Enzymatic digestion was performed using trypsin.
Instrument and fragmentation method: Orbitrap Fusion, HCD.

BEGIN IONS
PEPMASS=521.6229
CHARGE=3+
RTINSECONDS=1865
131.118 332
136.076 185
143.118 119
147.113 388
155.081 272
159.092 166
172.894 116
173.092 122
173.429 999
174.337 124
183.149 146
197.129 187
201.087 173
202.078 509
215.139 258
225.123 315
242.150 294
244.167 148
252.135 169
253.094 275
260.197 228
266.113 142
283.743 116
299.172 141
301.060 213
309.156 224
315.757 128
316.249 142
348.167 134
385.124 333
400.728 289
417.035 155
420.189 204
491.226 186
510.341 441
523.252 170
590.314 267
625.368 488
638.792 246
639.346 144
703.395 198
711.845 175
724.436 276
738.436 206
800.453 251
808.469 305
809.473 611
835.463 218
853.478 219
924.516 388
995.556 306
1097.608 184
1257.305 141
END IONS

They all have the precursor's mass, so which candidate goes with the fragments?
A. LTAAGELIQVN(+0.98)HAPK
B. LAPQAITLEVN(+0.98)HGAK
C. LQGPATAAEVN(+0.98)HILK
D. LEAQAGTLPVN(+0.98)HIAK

LQGPATAAEVN(+0.98)HILK, listed as C. Count of matched b and y ions: 4 for A, 1 for B, 11 for C and 1 for D.

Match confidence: high, 99%
Annotated peaks:
y1 147.113
b2-NH3 225.123
b2 242.150
y2 260.197
b3 299.172
y4 510.341
y5 625.368
b7 639.346
y6 724.436
y7-H2O 835.463
y7 853.478
y8 924.516
y9 995.556